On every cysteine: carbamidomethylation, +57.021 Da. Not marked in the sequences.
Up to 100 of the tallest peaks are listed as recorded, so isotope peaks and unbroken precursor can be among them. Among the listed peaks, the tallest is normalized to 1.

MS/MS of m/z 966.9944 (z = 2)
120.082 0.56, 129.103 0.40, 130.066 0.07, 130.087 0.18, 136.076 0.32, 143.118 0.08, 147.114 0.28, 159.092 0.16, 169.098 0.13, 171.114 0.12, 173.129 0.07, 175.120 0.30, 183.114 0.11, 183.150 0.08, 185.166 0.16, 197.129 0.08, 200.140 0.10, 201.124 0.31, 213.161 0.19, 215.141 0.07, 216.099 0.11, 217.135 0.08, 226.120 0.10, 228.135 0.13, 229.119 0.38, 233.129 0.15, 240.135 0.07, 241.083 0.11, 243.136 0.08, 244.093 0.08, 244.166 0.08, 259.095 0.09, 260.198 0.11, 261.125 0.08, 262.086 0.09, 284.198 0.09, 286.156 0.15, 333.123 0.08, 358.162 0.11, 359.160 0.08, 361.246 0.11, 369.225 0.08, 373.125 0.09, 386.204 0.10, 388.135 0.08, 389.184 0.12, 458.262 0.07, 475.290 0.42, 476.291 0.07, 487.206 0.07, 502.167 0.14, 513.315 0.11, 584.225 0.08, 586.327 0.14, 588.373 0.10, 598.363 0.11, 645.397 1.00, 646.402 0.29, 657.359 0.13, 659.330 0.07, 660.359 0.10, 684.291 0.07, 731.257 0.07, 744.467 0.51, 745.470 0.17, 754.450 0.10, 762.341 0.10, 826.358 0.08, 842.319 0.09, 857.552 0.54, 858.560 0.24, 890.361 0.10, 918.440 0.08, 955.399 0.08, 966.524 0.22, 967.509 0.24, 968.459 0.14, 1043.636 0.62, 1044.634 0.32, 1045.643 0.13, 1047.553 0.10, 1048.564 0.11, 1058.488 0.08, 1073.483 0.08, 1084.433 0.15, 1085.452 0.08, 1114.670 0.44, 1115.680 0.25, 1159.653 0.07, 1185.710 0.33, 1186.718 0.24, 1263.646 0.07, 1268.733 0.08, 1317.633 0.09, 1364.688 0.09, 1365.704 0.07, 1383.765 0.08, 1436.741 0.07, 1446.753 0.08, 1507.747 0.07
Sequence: VEEENM[Oxidation]AAWLVGINTLK
Confidence in the match: 0.99
Other possibilities: none
Modified residues: oxidation on M6
Molecular formula: C85H137N21O28S
Precursor error: +4.1 ppm
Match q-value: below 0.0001
Organism: Arabidopsis thaliana
Observed mass: 1931.974 Da
Assigned peaks: y6 645.397; y9 1043.636; y8 857.552; y7 744.467; y10 1114.670; y4 475.290; y1-H2O 129.103; b2 229.119; y11 1185.710; y9 M+1 1044.634; a2 201.124; y6 M+1 646.402; y1 147.114; y10 M+1 1115.680; y8 M+1 858.560; y11 M+1 1186.718; internal LV 213.161; y1-NH3 130.087; y7 M+1 745.470; internal LV-CO 185.166; immonium W 159.092; y9 M+2 1045.643; internal IN 228.135; internal GI 171.114; b3 358.162; internal EE-H2O 241.083; y9-H2O(2+) 513.315; y2 260.198; y3 361.246; internal NT 216.099; internal GINT 386.204; b8 890.361; y5 588.373; internal IN-CO 200.140; internal EE 259.095; internal NM[Oxidation] 262.086; internal NM[Oxidation]A 333.123; internal TL-H2O 197.129; internal EN 244.093; internal GI-CO 143.118; b8-CH4SO 826.358; internal EEE 388.135; b5-NH3 584.225; b6-CH4SO 684.291; y4-NH3 458.262; internal TL 215.141; b6-NH3 731.257; b4 487.206; y4 M+1 476.291

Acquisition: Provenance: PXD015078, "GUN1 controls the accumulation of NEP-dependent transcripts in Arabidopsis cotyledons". Material from Arabidopsis thaliana was analysed. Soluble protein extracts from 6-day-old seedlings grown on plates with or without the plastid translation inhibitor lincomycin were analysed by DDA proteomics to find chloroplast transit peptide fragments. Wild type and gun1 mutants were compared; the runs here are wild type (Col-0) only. The sample: strain: Col-0; genotype: wild type; material: seedlings (cotyledons); treatment: lincomycin; time: 6 days after sowing; extract: soluble protein fraction. Protein digestion was performed with trypsin. MS/MS acquired on Q Exactive.